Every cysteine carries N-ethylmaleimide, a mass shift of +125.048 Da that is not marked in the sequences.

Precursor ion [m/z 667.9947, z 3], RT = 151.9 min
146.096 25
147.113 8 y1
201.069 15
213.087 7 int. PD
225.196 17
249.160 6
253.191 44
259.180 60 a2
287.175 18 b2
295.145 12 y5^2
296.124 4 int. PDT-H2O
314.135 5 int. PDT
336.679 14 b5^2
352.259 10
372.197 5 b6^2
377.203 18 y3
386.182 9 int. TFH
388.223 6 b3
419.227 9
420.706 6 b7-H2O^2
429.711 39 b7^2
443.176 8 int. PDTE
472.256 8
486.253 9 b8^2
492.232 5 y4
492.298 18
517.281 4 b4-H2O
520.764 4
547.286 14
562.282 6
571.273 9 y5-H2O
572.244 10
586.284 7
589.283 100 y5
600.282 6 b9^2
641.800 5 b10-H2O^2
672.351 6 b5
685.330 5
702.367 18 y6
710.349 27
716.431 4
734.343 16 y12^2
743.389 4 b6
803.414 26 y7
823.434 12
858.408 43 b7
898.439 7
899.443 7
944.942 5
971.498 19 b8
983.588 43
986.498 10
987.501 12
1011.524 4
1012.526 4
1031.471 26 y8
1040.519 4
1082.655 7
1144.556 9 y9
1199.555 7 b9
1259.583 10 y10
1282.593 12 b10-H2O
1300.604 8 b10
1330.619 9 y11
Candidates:
1. [+26.0157]-LFTFHADICTLPDTEK (prob. 0.45)
2. other (prob. 0.55)
Neutral mass: 2000.962 Da

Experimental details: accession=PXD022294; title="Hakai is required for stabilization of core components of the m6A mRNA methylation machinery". The sample comes from Drosophila melanogaster. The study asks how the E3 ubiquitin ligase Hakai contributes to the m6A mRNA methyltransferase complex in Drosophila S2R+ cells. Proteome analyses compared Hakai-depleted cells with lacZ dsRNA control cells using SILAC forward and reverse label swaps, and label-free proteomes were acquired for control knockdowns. The sample: strain: S2R+; material: cells; silac mix: Hakai knockdown (heavy) vs lacZ control knockdown (light), forward. The peptides come from proteins digested with trypsin. Instrument: Q Exactive Plus; fragmentation: HCD.